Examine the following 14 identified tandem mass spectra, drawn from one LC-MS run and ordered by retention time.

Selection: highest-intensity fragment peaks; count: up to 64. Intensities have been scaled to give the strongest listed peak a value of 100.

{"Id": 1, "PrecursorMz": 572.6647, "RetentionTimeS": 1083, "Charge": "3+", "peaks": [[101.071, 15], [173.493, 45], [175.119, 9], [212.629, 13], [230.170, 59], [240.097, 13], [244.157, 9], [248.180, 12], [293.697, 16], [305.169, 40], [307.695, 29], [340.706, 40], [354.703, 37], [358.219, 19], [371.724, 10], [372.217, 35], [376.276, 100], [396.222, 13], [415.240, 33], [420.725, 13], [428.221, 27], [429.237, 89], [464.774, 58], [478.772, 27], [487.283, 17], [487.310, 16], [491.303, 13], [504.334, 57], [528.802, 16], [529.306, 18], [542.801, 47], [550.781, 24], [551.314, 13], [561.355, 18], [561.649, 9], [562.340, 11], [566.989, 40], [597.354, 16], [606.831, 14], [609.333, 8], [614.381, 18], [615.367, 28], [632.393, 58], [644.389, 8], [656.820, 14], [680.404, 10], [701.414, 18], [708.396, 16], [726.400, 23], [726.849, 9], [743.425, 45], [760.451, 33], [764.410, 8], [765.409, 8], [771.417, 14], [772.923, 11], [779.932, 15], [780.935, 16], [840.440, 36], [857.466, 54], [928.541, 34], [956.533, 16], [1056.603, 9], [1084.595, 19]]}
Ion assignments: 376.276 -> y1; 504.334 -> y2; 632.393 -> y3; 760.451 -> y4; 487.283 -> y6(2+); 614.381 -> b3; 307.695 -> b3(2+); 743.425 -> b4; 372.217 -> b4(2+); 857.466 -> b5; 429.237 -> b5(2+); 956.533 -> b6; 478.772 -> b6(2+); 1084.595 -> b7; 542.801 -> b7(2+); 606.831 -> b8(2+); 487.310 -> y2-NH3; 244.157 -> y2-NH3(2+); 615.367 -> y3-NH3; 597.354 -> b3-NH3; 726.400 -> b4-NH3; 840.440 -> b5-NH3; 420.725 -> b5-NH3(2+); 928.541 -> a6; 1056.603 -> a7; 566.989 -> parent-NH3(3+); 101.071 -> imm. Q; 230.170 -> tag ion
Candidate: (tmt)-RVEENVQQQK(tmt) [99%]
Theoretical neutral mass: 1714.9732 Da

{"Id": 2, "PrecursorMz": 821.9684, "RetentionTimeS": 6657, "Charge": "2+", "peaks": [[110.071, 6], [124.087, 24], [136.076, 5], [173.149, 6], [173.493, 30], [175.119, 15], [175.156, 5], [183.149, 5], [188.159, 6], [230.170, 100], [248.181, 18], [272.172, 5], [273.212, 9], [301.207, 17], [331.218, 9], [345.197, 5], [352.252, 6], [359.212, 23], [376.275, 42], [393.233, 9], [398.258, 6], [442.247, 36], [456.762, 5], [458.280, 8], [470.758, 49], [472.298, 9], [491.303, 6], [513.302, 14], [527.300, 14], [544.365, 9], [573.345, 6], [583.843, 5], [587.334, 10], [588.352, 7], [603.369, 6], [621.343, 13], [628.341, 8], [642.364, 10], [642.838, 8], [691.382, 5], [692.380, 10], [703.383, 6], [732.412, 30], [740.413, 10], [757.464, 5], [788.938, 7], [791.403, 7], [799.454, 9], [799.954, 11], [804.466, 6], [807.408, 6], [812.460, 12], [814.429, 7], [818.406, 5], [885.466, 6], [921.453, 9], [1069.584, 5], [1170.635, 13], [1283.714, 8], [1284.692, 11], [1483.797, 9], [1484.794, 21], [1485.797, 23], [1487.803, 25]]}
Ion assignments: 376.275 -> y1; 491.303 -> y2; 691.382 -> y4; 804.466 -> y5; 301.207 -> b1; 398.258 -> b2; 740.413 -> b5; 273.212 -> a1; 230.170 -> tag ion
Candidate: (tmt)-APINDVLAEDK(tmt) [90%]
Theoretical neutral mass: 1641.9343 Da

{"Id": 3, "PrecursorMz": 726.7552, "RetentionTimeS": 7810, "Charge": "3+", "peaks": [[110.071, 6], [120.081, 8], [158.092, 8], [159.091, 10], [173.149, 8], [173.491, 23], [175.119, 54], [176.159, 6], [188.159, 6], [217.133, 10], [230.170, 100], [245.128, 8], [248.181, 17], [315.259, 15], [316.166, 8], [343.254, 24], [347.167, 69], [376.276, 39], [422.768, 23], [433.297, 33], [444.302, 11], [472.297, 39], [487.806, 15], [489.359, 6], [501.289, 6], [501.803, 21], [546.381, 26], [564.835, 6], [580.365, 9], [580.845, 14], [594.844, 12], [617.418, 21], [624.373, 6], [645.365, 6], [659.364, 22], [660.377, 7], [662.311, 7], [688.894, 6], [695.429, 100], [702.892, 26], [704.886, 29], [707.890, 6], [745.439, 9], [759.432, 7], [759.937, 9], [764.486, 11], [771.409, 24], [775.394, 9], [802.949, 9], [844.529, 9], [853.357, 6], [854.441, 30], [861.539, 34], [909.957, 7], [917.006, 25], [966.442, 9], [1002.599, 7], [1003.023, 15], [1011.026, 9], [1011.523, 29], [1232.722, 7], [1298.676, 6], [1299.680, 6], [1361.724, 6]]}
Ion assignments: 376.276 -> y1; 433.297 -> y2; 546.381 -> y3; 617.418 -> y4; 764.486 -> y5; 861.539 -> y6; 844.529 -> b4; 422.768 -> b4(2+); 1002.599 -> b6; 501.803 -> b6(2+); 594.844 -> b7(2+); 659.364 -> b8(2+); 707.890 -> b9(2+); 316.166 -> PFA internal; 120.081 -> imm. F; 159.091 -> imm. W; 230.170 -> tag ion
Candidate: (tmt)-K(tmt)AADGTWEPFALGK(tmt) [99%]
Theoretical neutral mass: 2177.2453 Da
Further peaks fit a co-eluting peptide: (tmt)-LEPSDK(tmt)FEISIDGDR (3+), giving 175.119 -> y1; 347.167 -> y3; 472.297 -> b2; 662.311 -> y6; 771.409 -> b5; 775.394 -> y7

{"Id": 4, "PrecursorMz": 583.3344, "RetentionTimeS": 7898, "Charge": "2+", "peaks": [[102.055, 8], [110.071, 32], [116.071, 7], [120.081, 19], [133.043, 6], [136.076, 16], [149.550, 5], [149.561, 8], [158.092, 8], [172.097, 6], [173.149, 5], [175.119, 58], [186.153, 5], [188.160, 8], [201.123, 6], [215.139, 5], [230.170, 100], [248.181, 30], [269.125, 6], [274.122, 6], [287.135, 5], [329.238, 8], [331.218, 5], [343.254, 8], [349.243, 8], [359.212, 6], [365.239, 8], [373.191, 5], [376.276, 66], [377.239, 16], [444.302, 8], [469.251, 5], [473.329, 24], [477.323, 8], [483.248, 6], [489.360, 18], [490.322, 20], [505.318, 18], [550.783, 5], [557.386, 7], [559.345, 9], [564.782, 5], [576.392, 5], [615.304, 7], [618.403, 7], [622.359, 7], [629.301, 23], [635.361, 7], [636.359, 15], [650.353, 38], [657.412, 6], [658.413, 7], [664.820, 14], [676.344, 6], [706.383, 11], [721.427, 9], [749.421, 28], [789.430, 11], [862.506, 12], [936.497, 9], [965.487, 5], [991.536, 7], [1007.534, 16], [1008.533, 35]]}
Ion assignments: 175.119 -> y1; 676.344 -> y5; 789.430 -> y6; 377.239 -> b1; 490.322 -> b2; 650.353 -> b3; 749.421 -> b4; 862.506 -> b5; 158.092 -> y1-NH3; 287.135 -> y2-NH3; 349.243 -> a1; 622.359 -> a3; 721.427 -> a4; 373.191 -> LC(cam)V internal; 102.055 -> imm. E; 120.081 -> imm. F; 133.043 -> imm. C(cam); 230.170 -> tag ion
Candidate: (tmt)-FLC(cam)VLER [99%]
Theoretical neutral mass: 1164.6528 Da

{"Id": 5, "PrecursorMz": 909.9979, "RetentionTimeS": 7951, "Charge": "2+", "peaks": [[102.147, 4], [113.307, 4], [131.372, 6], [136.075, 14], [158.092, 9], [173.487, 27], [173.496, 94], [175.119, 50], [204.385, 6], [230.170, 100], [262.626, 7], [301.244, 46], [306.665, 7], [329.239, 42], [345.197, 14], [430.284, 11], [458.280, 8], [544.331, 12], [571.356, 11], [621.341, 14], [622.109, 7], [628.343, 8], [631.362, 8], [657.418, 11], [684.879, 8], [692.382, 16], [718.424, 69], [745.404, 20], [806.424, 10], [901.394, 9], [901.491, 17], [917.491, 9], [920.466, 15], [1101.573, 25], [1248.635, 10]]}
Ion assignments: 175.119 -> y1; 571.356 -> y5; 718.424 -> y6; 329.239 -> b1; 631.362 -> b4; 745.404 -> b5; 1101.573 -> b8; 1248.635 -> b9; 158.092 -> y1-NH3; 301.244 -> a1; 901.491 -> parent-NH3(2+); 230.170 -> tag ion
Candidate: (tmt)-VSSQNIQDFPSVLR [90%]
Theoretical neutral mass: 1817.9839 Da

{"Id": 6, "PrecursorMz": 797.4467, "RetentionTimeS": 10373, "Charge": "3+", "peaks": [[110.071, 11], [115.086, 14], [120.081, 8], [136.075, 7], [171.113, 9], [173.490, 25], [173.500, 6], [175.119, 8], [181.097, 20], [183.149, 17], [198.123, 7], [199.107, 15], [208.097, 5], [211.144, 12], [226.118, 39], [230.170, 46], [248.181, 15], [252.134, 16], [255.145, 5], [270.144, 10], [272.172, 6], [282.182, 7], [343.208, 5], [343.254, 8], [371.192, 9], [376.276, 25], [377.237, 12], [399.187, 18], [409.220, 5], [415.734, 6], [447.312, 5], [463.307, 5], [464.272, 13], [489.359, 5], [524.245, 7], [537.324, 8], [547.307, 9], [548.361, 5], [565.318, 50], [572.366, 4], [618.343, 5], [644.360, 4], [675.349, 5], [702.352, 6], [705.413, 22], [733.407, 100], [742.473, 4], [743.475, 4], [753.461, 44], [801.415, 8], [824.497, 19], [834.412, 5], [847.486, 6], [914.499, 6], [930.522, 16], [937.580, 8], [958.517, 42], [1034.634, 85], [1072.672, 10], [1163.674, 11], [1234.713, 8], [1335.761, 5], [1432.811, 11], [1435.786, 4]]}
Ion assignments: 175.119 -> y1; 272.172 -> y2; 343.208 -> y3; 753.461 -> y7; 824.497 -> y8; 937.580 -> y9; 1034.634 -> y10; 1163.674 -> y11; 1234.713 -> y12; 1335.761 -> y13; 1432.811 -> y14; 377.237 -> b1; 464.272 -> b2; 565.318 -> b3; 733.407 -> b5; 958.517 -> b7; 255.145 -> y2-NH3; 547.307 -> b3-H2O; 644.360 -> b4-H2O; 537.324 -> a3; 705.413 -> a5; 930.522 -> a7; 171.113 -> TP-CO internal; 181.097 -> TP-H2O internal; 183.149 -> PL-CO internal; 198.123 -> PQ-CO internal; 199.107 -> TP internal; 211.144 -> PL internal; 226.118 -> PQ internal; 252.134 -> TPA-H2O internal; 270.144 -> TPA internal; 282.182 -> PLA internal; 399.187 -> PTAE internal; 120.081 -> imm. F; 230.170 -> tag ion
Candidate: (tmt)-FSTPAPQPTAEPLAPTVLAPR [99%]
Theoretical neutral mass: 2389.3208 Da

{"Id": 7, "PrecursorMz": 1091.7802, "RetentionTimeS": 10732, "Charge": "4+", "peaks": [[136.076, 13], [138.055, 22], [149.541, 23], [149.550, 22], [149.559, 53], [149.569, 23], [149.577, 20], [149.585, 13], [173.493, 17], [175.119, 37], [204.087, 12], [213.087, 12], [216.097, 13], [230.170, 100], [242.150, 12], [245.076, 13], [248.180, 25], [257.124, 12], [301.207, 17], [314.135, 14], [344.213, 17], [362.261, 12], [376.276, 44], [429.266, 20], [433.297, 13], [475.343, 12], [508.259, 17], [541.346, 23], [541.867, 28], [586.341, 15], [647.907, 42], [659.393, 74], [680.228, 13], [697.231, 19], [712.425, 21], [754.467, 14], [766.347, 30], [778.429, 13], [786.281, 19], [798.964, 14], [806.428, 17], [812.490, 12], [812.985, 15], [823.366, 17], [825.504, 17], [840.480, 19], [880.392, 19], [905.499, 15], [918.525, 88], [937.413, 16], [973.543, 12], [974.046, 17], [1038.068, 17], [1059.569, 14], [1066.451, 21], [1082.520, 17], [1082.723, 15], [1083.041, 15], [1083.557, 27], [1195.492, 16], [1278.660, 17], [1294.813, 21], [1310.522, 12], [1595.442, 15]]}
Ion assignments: 175.119 -> y1; 541.346 -> y5; 1082.723 -> y8; 541.867 -> y8(2+); 1294.813 -> y10; 647.907 -> y10(2+); 712.425 -> y11(2+); 812.490 -> y13(2+); 918.525 -> y15(2+); 778.429 -> y19(3+); 508.259 -> b2; 766.347 -> b4; 823.366 -> b5; 880.392 -> b6; 937.413 -> b7; 1066.451 -> b8; 1195.492 -> b9; 1310.522 -> b10; 973.543 -> y16-H2O(2+); 974.046 -> y16-NH3(2+); 1038.068 -> y17-NH3(2+); 314.135 -> PDT internal; 754.467 -> PDAIK(tmt) internal; 136.076 -> imm. Y; 230.170 -> tag ion; 812.985 -> y13(2+) isotope
Candidate: (tmt)-YDEEGGGEEDQDYDLSQLQQPDTVEPDAIK(tmt)PVGIR [90%]
Theoretical neutral mass: 4363.1021 Da

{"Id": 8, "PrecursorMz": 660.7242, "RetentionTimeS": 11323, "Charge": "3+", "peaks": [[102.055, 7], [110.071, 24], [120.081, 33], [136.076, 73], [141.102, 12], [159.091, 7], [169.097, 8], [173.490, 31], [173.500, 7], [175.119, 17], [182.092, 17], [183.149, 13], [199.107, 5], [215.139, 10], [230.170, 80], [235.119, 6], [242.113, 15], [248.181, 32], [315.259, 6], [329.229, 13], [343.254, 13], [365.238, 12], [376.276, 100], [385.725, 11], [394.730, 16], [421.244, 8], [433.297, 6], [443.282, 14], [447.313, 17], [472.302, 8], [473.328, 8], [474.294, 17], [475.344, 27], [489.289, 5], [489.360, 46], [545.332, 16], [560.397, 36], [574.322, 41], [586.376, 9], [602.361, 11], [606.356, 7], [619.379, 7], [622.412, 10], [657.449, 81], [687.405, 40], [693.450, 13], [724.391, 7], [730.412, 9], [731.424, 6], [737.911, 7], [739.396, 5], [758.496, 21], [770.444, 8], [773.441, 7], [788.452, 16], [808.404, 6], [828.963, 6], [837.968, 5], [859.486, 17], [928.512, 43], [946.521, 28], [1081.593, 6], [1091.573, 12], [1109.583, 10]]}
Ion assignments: 376.276 -> y1; 489.360 -> y2; 560.397 -> y3; 657.449 -> y4; 329.229 -> y4(2+); 758.496 -> y5; 443.282 -> b2; 574.322 -> b3; 687.405 -> b4; 788.452 -> b5; 859.486 -> b6; 946.521 -> b7; 1109.583 -> b8; 770.444 -> b5-H2O; 928.512 -> b7-H2O; 1091.573 -> b8-H2O; 1081.593 -> a8; 141.102 -> PA-CO internal; 169.097 -> PA internal; 199.107 -> TP internal; 215.139 -> IT internal; 136.076 -> imm. Y; 230.170 -> tag ion
Candidate: (tmt)-VNMITASYITPALK(tmt) [99%]
Theoretical neutral mass: 1979.1531 Da

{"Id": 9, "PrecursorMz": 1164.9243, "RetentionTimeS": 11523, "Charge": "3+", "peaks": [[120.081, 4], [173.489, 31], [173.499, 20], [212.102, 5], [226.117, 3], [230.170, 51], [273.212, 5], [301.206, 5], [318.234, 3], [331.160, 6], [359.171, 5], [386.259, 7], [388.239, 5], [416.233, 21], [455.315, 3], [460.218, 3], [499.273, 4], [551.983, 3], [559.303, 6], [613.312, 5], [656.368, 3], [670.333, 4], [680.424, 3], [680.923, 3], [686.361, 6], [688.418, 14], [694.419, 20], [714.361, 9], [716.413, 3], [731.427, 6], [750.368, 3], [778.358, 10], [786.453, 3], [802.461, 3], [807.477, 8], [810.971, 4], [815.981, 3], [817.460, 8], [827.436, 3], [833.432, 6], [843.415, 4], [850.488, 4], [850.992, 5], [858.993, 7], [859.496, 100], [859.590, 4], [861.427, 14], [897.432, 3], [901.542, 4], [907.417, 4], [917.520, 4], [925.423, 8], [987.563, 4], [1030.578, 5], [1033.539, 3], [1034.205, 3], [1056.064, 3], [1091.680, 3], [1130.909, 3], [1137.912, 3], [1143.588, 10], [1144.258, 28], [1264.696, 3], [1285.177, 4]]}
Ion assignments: 331.160 -> y3; 688.418 -> y4; 817.460 -> y5; 987.563 -> y7; 810.971 -> y10(2+); 859.496 -> y11(2+); 301.206 -> b1; 416.233 -> b2; 778.358 -> b5; 925.423 -> b6; 802.461 -> y10-NH3(2+); 850.488 -> y11-H2O(2+); 499.273 -> b3-CH4SO; 613.312 -> b4-CH4SO; 714.361 -> b5-CH4SO; 861.427 -> b6-CH4SO; 907.417 -> b6-H2O; 273.212 -> a1; 388.239 -> a2; 750.368 -> a5; 897.432 -> a6; 1143.588 -> parent-CH4SO(3+); 359.171 -> FPN internal; 460.218 -> NTFP internal; 731.427 -> PK(tmt)FE internal; 120.081 -> imm. F; 230.170 -> tag ion; 850.992 -> y11-H2O(2+) isotope
Candidate: (tmt)-ADM(ox)NTFPNFTFEDPK(tmt)FEAVEK(tmt)PQS [90%]
Theoretical neutral mass: 3491.7528 Da

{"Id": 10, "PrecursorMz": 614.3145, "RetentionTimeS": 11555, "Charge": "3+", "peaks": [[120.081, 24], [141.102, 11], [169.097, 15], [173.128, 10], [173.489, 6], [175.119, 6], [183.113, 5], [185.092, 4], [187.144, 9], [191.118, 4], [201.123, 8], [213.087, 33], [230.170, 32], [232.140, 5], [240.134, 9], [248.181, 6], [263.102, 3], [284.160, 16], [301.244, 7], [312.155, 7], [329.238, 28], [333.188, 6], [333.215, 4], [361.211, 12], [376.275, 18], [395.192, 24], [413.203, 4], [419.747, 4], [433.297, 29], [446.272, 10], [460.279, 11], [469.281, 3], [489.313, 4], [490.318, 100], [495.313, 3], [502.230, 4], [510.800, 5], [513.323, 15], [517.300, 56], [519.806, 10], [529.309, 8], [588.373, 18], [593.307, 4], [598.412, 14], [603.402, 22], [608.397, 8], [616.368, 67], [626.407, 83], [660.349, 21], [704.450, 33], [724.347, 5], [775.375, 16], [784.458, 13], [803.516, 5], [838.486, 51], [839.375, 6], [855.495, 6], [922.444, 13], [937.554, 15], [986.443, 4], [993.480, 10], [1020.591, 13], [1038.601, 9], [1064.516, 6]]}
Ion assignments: 175.119 -> y1; 232.140 -> y2; 333.188 -> y3; 446.272 -> y4; 593.307 -> y5; 724.347 -> y6; 839.375 -> y7; 986.443 -> y8; 361.211 -> b1; 460.279 -> b2; 517.300 -> b3; 616.368 -> b4; 784.458 -> b6; 855.495 -> b7; 529.309 -> y5-CH4SO; 660.349 -> y6-CH4SO; 775.375 -> y7-CH4SO; 922.444 -> y8-CH4SO; 993.480 -> y9-CH4SO; 1064.516 -> y10-CH4SO; 333.215 -> a1; 588.373 -> a4; 240.134 -> PAA internal; 502.230 -> PAAFD internal; 120.081 -> imm. F; 230.170 -> tag ion
Candidate: (tmt)-MVGVPAAFDMM(ox)LTGR [90%]; alternatively (tmt)-MVGVPAAFDM(ox)MLTGR [5%]
Theoretical neutral mass: 1839.9248 Da
Further peaks fit a co-eluting peptide: (tmt)-VPSLPDVTVTLGGK(tmt) (3+), giving 376.275 -> y1; 433.297 -> y2; 490.318 -> y3; 513.323 -> b3; 603.402 -> y4; 626.407 -> b4; 704.450 -> y5; 803.516 -> y6; 838.486 -> b6; 937.554 -> b7; 1038.601 -> b8

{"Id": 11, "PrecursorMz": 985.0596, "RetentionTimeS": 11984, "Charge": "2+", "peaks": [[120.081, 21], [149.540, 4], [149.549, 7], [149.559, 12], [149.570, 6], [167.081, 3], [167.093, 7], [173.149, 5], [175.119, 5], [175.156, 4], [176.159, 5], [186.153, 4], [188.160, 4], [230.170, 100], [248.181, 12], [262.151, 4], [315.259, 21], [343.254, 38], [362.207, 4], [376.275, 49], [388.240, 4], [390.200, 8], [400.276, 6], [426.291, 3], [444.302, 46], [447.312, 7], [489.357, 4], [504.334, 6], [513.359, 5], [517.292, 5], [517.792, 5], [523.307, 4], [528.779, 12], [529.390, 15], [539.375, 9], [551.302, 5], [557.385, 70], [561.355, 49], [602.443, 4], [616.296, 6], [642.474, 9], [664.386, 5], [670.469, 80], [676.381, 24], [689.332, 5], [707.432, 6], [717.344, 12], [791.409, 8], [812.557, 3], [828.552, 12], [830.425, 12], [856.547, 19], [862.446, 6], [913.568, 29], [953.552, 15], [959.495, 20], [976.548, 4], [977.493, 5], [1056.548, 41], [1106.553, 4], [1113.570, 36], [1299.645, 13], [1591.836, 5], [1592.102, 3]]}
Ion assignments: 376.275 -> y1; 447.312 -> y2; 504.334 -> y3; 561.355 -> y4; 676.381 -> y5; 791.409 -> y6; 862.446 -> y7; 959.495 -> y8; 1056.548 -> y9; 528.779 -> y9(2+); 1113.570 -> y10; 1299.645 -> y11; 343.254 -> b1; 444.302 -> b2; 557.385 -> b3; 670.469 -> b4; 856.547 -> b5; 913.568 -> b6; 426.291 -> b2-H2O; 539.375 -> b3-H2O; 315.259 -> a1; 529.390 -> a3; 642.474 -> a4; 828.552 -> a5; 976.548 -> parent-NH3(2+); 230.170 -> tag ion
Candidate: (tmt)-ITLLWGPPADDGGAK(tmt) [99%]
Theoretical neutral mass: 1968.1086 Da

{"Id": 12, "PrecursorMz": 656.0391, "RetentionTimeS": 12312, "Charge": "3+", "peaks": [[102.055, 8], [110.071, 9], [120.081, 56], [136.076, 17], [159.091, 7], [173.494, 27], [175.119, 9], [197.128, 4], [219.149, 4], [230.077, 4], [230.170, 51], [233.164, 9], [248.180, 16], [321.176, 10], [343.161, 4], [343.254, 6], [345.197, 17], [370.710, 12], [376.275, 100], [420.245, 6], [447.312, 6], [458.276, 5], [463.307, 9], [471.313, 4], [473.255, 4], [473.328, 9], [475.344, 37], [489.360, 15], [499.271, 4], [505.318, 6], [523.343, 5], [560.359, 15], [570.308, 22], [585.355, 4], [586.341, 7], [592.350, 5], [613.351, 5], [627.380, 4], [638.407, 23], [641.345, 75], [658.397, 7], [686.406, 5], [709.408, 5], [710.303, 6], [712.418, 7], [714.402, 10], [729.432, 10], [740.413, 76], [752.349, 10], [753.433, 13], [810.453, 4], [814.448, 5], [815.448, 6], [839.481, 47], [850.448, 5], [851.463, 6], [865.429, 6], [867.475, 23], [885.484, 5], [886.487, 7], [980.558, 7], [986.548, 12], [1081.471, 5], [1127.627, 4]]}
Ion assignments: 376.275 -> y1; 475.344 -> y2; 638.407 -> y3; 753.433 -> y4; 867.475 -> y5; 980.558 -> y6; 1127.627 -> y7; 345.197 -> b1; 499.271 -> b3; 570.308 -> b4; 641.345 -> b5; 740.413 -> b6; 839.481 -> b7; 986.548 -> b8; 850.448 -> y5-NH3; 613.351 -> a5; 712.418 -> a6; 230.077 -> ND internal; 343.161 -> IND internal; 120.081 -> imm. F; 136.076 -> imm. Y; 230.170 -> tag ion
Candidate: (tmt)-DPGAAVVFINDYVK(tmt) [99%]
Theoretical neutral mass: 1965.0977 Da

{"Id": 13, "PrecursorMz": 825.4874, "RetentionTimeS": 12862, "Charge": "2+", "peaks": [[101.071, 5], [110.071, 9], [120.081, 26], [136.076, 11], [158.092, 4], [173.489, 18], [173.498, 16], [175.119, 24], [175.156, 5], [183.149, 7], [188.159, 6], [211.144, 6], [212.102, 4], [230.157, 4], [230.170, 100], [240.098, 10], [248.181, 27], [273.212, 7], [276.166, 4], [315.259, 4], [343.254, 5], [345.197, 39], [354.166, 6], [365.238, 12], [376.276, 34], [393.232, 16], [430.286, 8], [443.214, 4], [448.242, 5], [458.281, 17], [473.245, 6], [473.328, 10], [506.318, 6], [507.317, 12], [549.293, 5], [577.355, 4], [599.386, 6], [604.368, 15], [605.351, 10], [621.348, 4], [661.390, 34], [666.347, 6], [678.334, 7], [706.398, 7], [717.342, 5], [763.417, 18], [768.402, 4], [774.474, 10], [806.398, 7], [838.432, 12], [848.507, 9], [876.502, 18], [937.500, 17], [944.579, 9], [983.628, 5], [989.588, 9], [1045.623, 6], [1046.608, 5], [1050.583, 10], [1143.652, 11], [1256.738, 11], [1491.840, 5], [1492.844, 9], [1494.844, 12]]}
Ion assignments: 376.276 -> y1; 507.317 -> y2; 604.368 -> y3; 661.390 -> y4; 774.474 -> y5; 944.579 -> y7; 1045.623 -> y8; 345.197 -> b1; 458.281 -> b2; 605.351 -> b3; 706.398 -> b4; 763.417 -> b5; 876.502 -> b6; 989.588 -> b7; 1046.608 -> b8; 1143.652 -> b9; 430.286 -> a2; 577.355 -> a3; 848.507 -> a6; 120.081 -> imm. F; 230.170 -> tag ion
Candidate: (tmt)-DIFTGLIGPMK(tmt) [99%]
Theoretical neutral mass: 1648.9628 Da
Further peaks fit a co-eluting peptide: (tmt)-YLC(cam)TAVLPLLTR (2+), giving 175.119 -> y1; 276.166 -> y2; 506.318 -> b2; 599.386 -> y5; 666.347 -> b3; 838.432 -> b5; 937.500 -> b6; 983.628 -> y9; 1050.583 -> b7; 1256.738 -> y11

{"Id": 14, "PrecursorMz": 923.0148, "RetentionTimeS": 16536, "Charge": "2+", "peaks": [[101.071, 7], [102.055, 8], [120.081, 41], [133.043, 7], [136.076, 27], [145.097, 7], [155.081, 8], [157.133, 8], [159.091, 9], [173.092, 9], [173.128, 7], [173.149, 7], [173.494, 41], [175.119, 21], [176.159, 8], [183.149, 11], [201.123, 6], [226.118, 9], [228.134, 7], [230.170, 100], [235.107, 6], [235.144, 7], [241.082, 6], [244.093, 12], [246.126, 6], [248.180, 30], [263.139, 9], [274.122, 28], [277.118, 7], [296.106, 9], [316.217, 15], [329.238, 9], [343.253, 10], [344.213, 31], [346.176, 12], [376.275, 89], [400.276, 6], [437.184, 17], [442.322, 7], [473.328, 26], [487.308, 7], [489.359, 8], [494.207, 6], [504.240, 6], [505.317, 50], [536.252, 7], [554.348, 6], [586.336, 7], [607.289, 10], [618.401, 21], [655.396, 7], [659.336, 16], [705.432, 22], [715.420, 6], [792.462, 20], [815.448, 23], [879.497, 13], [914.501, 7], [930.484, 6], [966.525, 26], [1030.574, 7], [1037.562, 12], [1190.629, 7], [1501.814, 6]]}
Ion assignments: 175.119 -> y1; 815.448 -> y6; 930.484 -> y7; 1190.629 -> y9; 1501.814 -> y12; 344.213 -> b1; 554.348 -> b3; 655.396 -> b4; 1030.574 -> b7; 316.217 -> a1; 914.501 -> parent-NH3(2+); 120.081 -> imm. F; 159.091 -> imm. W; 230.170 -> tag ion
Candidate: (tmt)-NPITFLDLNNLWR [99%]
Theoretical neutral mass: 1844.0148 Da

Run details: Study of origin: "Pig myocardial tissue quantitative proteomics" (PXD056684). The sample under study is from Sus scrofa domesticus. Recorded for this sample: strain: Large White; material: myocardial tissue. The sample was digested using trypsin. The spectra come from Orbitrap Fusion, and fragmentation was by HCD.